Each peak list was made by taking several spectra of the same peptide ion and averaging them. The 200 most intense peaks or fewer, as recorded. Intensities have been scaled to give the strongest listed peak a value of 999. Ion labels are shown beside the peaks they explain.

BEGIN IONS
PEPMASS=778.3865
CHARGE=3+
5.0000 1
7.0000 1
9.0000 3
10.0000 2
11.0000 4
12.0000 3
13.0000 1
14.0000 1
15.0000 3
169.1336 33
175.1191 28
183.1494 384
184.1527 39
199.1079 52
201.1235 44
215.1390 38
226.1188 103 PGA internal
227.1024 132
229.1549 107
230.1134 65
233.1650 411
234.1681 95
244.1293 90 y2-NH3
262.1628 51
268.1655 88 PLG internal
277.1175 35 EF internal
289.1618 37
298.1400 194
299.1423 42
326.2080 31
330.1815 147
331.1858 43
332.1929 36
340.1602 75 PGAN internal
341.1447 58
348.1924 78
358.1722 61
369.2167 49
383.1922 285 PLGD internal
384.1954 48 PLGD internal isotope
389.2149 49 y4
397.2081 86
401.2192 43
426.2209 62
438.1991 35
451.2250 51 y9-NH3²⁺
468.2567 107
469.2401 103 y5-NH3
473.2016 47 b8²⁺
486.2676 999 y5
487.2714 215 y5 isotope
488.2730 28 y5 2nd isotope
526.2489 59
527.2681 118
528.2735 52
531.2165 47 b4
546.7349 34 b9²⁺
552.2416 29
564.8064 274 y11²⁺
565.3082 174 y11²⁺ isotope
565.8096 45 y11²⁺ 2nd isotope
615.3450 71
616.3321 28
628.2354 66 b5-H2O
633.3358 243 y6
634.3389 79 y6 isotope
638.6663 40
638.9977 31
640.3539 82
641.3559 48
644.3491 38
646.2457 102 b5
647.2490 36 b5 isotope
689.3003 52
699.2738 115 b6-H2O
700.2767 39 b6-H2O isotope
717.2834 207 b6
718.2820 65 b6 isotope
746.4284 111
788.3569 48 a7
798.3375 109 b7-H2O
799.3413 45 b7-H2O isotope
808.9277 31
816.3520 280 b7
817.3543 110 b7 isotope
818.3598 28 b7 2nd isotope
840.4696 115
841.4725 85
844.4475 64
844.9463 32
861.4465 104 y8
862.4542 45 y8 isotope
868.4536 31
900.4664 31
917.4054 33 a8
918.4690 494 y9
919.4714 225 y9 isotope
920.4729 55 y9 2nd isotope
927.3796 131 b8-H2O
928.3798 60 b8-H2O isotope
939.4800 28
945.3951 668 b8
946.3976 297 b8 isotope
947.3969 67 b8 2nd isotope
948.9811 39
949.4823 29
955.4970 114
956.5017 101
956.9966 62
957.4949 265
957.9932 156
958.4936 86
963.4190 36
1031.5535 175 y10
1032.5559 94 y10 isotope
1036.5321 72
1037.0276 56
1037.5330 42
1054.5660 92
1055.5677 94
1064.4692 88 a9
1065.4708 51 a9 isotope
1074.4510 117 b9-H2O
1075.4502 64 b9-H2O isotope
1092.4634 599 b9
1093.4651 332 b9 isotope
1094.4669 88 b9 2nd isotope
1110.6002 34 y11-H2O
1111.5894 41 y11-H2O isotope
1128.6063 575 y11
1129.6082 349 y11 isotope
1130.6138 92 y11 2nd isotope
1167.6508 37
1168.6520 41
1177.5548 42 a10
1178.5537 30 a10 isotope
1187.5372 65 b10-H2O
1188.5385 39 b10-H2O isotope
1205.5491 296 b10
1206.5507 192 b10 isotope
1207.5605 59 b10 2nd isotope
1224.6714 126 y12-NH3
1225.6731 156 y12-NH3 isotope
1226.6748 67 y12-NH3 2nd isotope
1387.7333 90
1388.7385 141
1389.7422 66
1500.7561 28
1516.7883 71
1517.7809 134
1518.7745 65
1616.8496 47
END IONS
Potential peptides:
#1 ETYHDAVEFLPLGDLFPGANK 99%
Modified residues: none
Calculated monoisotopic mass: 2332.1376 Da
Share of listed intensity explained: 64%
Bonds covered: 13 of 20
Residues the ladder does not order: E1-H4, D14-L15, G18-K21

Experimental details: The specimen is from Escherichia coli. The method of fragmentation was HCD.